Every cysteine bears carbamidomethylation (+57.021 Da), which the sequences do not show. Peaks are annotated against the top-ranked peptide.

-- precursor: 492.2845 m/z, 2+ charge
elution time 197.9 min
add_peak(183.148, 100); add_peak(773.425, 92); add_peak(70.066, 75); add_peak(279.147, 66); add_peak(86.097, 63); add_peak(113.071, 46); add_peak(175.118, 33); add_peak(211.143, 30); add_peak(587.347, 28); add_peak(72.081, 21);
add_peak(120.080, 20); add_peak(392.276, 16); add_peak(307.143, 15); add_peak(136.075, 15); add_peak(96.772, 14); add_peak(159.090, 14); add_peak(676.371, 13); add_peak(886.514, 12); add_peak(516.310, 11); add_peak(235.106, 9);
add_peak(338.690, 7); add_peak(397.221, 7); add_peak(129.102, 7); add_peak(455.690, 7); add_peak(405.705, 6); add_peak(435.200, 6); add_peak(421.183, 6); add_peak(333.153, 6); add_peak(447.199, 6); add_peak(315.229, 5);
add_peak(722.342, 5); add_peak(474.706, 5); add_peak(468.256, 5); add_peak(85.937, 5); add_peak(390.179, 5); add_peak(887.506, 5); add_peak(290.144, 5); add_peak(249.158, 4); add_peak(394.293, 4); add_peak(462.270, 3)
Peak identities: y1 +R = 175.118 | y2 +D = 290.144 | y4 +LL = 516.310 | y5 +A = 587.347 | y6 +W = 773.425 | y7 +I = 886.514 | b2 +PI = 211.143 | b3 +W = 397.221 | b4 +A = 468.256 | a2 = 183.148 | imm(P) = 70.066 | imm(L/I) = 86.097 | imm(W) = 159.090
Assignment: PIWALLDR (prob. 99%)
Modified residues: none
Chemical formula: C47H74N12O11
Explained intensity: 59%
Backbone bonds with an ion: 6 of 7
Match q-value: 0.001
Residues the ladder does not order: none

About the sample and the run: Recorded for this sample: organism: Synechococcus; treatment: cyanophage infection. The digesting enzyme was trypsin. Instrument and fragmentation method: Q Exactive, HCD.